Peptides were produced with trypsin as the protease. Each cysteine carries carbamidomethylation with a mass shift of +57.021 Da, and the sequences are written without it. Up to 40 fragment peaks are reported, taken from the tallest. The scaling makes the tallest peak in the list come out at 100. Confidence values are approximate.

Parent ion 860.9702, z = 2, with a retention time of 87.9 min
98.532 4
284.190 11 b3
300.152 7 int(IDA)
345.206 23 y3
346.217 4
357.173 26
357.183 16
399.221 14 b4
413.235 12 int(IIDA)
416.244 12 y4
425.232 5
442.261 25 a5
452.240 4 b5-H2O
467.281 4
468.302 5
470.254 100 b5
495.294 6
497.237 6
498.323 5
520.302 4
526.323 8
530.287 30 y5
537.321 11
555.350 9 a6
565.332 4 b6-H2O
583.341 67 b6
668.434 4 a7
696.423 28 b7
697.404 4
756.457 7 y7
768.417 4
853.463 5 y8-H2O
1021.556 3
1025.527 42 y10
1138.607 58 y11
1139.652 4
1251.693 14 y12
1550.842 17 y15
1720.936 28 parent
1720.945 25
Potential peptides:
- GIIDAILN(-17.03)GDILNAPTK 70%
- anything else 30%
Measured neutral mass: 1719.926 Da